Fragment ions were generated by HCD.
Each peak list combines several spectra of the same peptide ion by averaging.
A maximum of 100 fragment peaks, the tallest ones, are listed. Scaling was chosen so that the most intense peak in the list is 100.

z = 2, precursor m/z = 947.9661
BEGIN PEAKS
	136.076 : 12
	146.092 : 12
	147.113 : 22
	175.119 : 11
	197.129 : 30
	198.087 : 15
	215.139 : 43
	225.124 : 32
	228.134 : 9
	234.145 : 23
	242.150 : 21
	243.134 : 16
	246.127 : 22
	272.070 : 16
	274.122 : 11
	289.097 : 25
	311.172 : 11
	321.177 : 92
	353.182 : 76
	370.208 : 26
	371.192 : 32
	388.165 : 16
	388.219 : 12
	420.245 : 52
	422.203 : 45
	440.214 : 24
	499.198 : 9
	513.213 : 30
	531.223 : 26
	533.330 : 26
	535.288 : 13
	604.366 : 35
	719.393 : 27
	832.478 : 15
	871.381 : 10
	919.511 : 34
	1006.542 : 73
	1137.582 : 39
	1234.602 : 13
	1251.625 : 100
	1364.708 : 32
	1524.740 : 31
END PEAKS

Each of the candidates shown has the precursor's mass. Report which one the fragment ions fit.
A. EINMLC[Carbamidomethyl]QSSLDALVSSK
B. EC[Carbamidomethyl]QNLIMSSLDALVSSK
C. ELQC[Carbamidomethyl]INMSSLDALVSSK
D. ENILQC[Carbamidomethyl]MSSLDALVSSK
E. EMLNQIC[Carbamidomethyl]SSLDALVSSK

Final answer: C, ELQC[Carbamidomethyl]INMSSLDALVSSK. Matched b and y fragment ions: 11 for A, 11 for B, 17 for C, 11 for D and 10 for E.

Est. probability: 0.99
Peaks accounted for:
- 147.113: y_1
- 215.139: a_2
- 225.124: b_2-H2O
- 228.134: IN internal
- 234.145: y_2
- 242.150: LQ internal
- 243.134: b_2
- 246.127: C[Carbamidomethyl]I-CO internal
- 274.122: C[Carbamidomethyl]I internal
- 289.097: QC[Carbamidomethyl] internal
- 321.177: y_3
- 353.182: b_3-H2O
- 371.192: b_3
- 388.165: C[Carbamidomethyl]IN internal
- 420.245: y_4
- 513.213: b_4-H2O
- 531.223: b_4
- 533.330: y_5
- 604.366: y_6
- 719.393: y_7
- 832.478: y_8
- 871.381: b_7-H2O
- 919.511: y_9
- 1006.542: y_10
- 1137.582: y_11
- 1234.602: y_12-NH3
- 1251.625: y_12
- 1364.708: y_13
- 1524.740: y_14